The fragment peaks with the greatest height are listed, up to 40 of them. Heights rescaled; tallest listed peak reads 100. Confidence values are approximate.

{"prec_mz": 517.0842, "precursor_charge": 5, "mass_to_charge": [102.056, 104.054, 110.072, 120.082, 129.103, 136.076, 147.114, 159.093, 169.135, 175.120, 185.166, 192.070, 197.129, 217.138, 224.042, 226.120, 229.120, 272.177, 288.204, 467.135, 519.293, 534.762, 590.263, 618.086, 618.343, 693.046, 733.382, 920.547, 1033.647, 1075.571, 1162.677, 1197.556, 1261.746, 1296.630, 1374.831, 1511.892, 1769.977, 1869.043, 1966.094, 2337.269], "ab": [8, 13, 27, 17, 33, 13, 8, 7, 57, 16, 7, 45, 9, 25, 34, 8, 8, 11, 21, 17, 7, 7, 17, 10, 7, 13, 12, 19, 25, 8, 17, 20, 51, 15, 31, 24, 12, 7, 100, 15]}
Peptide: LMNKEPVEEHIVELPHRIELR [99%]
Modifications: none
Error: -0.0 ppm
Organism: Bacillus subtilis
Measured neutral mass: 2580.385 Da
What each peak is:
mz,ion
175.120,y1+
288.204,y2+
920.547,y7+
1162.677,y9+
1261.746,y10+
1374.831,y11+
1511.892,y12+
1769.977,y14+
1869.043,y15+
1966.094,y16+
2337.269,y19+
217.138,a2+
169.135,int PV-CO
197.129,int PV
229.120,int VE
102.056,immonium E
104.054,immonium M
110.072,immonium H

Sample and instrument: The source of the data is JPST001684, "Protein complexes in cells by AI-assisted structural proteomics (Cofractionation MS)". Sampled organism(s): Bacillus subtilis subsp. subtilis str. 168. The proteins underwent trypsin digestion. Acquisition was done on Q Exactive.